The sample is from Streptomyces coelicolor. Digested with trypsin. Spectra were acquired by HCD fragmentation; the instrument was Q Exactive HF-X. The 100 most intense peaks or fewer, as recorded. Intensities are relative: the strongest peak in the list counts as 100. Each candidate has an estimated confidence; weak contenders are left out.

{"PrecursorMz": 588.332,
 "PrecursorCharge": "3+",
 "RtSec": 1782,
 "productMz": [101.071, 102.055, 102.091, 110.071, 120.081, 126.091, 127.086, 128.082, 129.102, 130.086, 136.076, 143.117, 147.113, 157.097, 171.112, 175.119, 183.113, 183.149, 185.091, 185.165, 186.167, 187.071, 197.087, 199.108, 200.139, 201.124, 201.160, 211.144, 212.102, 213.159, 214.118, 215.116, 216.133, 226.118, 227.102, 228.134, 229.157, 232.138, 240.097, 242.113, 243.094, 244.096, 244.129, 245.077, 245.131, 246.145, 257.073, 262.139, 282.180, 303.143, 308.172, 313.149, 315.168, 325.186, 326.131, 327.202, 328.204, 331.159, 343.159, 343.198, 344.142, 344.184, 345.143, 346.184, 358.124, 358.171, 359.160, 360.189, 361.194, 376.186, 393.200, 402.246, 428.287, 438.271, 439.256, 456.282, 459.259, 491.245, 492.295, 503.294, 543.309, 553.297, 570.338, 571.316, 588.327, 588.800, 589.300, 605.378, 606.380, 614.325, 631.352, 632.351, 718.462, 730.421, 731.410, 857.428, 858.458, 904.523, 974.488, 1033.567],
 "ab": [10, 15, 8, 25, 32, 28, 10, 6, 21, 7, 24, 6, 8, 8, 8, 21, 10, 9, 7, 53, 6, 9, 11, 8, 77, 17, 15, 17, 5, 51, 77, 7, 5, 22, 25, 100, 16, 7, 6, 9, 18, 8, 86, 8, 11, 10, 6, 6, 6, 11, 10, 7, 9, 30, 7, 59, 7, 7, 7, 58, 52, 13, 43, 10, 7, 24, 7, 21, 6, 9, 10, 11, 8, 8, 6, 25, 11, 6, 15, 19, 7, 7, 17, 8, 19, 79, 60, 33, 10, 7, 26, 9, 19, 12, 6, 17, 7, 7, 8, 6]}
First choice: HK[Acetyl]ALLIADEVQTGLGR
Confidence in the match: 90%
Monoisotopic mass: 1761.9737 Da
Share of listed intensity explained: 17%
Bonds covered: 12 of 15
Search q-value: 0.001
Residues whose order the peaks leave open: H1-K2, A3-L4, G13-L14
Peaks accounted for: 101.071 -> imm(Q) | 102.055 -> imm(E) | 110.071 -> imm(H) | 126.091 -> imm(K(ac)-NH3) | 143.117 -> imm(K(ac)) | 175.119 -> y1 | 215.116 -> y2-NH3 | 232.138 -> y2 | 308.172 -> b2 | 402.246 -> y4 | 492.295 -> b4 | 503.294 -> y5 | 605.378 -> b5 | 606.380 -> b5 iso1 | 614.325 -> y6-NH3 | 631.352 -> y6 | 632.351 -> y6 iso1 | 718.462 -> b6 | 730.421 -> y7 | 904.523 -> b8 | 974.488 -> y9 | 1033.567 -> b9